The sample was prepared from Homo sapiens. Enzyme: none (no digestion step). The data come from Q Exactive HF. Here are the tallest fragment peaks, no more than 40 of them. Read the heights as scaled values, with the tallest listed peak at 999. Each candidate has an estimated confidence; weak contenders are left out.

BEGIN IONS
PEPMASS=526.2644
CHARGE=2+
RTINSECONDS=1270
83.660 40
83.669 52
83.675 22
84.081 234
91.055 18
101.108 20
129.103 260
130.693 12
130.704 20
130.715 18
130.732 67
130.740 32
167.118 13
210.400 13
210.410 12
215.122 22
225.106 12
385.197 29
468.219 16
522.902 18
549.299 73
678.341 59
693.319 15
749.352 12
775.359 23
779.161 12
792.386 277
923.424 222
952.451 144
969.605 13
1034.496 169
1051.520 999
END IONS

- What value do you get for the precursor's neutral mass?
  Take the m/z, subtract 1.00728, multiply what remains by 2, and you get 1050.514 Da.

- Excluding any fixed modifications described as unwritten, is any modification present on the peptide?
  No, none.

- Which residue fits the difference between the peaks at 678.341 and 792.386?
  The step is 114.045; asparagine (N) has residue mass 114.043 and matches it.

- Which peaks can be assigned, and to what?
  imm(K-NH3) 84.081, a1 101.108, y5 549.299, y6 678.341, y7-NH3 775.359, y7 792.386, y8 923.424, precursor 1051.520

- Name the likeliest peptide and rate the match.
  KMNESTRSV
Match confidence: near certain

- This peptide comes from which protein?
  DNA replication licensing factor MCM4 (MCM4, P33991), residues 578 to 586.

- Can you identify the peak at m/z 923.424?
  What appears at m/z 923.424 is y8, namely the last 8 residues (MNESTRSV), charge 1+.